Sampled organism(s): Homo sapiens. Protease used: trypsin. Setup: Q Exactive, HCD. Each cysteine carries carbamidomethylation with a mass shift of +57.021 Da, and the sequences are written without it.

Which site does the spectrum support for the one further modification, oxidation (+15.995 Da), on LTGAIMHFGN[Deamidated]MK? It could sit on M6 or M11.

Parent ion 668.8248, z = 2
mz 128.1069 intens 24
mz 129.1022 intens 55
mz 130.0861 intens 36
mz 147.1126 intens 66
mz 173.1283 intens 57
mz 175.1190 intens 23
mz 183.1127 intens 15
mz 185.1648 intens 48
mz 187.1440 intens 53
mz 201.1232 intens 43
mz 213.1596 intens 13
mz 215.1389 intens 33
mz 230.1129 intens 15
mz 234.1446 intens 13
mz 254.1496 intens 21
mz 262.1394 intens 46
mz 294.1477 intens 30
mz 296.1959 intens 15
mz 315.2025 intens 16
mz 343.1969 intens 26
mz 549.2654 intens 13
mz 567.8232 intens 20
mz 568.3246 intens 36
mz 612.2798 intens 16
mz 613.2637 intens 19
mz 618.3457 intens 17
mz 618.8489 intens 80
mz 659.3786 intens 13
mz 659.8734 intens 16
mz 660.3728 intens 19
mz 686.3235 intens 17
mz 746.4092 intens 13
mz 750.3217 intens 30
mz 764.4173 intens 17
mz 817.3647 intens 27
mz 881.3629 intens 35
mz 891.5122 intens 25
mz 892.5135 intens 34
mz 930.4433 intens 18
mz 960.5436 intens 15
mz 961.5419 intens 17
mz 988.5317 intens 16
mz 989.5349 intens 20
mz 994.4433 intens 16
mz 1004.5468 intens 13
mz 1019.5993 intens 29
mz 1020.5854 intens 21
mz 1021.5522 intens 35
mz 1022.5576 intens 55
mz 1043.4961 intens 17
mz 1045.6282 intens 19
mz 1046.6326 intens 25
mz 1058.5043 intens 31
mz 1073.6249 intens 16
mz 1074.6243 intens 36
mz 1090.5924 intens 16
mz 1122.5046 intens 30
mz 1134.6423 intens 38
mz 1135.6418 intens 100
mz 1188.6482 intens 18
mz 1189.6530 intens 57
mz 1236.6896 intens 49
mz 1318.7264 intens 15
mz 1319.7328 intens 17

The assignment to M11 agrees with y2 at 294.1477, y5 at 613.2637 and y6 at 750.3217, while the assignment to M6 does not. Answer: M11 (LTGAIMHFGN[Deamidated]M[Oxidation]K).

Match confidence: 95%
Assigned peaks: y1 = 147.11, y1-H2O = 129.10, a2 = 187.14, y1-NH3 = 130.09, y7 = 881.36, b2 = 215.14, y10-CH4SO = 1058.50, y6 = 750.32, y2 = 294.15, y10 = 1122.50, y7-CH4SO = 817.36, b4 = 343.20, b3-H2O = 254.15, y5 = 613.26, y8-CH4SO = 930.44, y6-CH4SO = 686.32, b10 = 1043.50, y11++ = 612.28, a4 = 315.20, y8 = 994.44, TGA internal = 230.11, y5-CH4SO = 549.27